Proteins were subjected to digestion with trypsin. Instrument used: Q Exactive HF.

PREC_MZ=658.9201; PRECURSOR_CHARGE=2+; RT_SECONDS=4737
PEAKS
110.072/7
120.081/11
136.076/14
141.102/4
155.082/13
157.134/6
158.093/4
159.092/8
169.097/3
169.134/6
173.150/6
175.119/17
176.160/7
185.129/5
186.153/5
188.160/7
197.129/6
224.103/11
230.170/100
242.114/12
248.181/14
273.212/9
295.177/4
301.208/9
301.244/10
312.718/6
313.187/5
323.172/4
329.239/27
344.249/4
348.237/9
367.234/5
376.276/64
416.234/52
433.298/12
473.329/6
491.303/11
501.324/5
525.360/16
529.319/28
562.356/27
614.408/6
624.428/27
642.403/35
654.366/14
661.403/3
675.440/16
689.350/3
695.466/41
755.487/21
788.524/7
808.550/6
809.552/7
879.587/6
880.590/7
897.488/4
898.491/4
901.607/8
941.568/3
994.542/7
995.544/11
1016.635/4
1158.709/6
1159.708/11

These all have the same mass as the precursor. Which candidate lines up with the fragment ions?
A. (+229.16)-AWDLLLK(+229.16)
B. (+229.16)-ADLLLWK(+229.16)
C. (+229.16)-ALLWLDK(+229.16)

(+229.16)-ADLLLWK(+229.16) (B).

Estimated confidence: 99%
Ion assignments: y1 (376.276), y2 (562.356), y3 (675.440), y4 (788.524), y5 (901.607), y6 (1016.635), b1 (301.208), b2 (416.234), b3 (529.319), b4 (642.403), b5 (755.487), b6 (941.568), a1 (273.212), a3 (501.324), a4 (614.408), W immonium (159.092), intact tag (230.170)
Likely also present: (+229.16)-VPVVAIAVPGSVYDK(+229.16) [z=3] - y2 (491.303), b3 (525.360), b4 (624.428), y3 (654.366), b5 (695.466), b6 (808.550), b7 (879.587), y6 (897.488), y7 (994.542)